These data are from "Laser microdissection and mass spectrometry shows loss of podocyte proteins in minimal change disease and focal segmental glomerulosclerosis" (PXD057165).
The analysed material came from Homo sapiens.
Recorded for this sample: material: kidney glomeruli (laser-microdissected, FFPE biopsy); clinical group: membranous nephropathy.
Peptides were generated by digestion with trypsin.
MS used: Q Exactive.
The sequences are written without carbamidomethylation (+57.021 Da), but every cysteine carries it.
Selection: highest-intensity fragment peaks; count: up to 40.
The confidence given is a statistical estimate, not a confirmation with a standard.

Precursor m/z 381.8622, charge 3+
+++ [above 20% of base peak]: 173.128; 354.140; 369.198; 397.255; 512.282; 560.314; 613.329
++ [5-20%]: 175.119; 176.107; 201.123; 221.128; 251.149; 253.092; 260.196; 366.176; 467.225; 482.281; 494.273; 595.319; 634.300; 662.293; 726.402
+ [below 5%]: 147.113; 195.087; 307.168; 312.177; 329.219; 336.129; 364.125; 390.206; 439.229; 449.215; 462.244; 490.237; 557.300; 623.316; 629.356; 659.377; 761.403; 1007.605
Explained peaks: 175.119 y1, 312.177 y2, 369.198 y3, 482.281 y4, 629.356 y5, 634.300 a5, 662.293 b5, 726.402 y6
Peptide: CEKPFLGHR
Assignment confidence: very likely, 90%
Modifications: only the fixed ones | Calculated monoisotopic mass: 1142.5655 Da | Explained intensity: 16% | Backbone bonds with an ion: 6 of 8 | Precursor neutral mass: 1142.565 Da | Order not shown by the fragments: C1-K3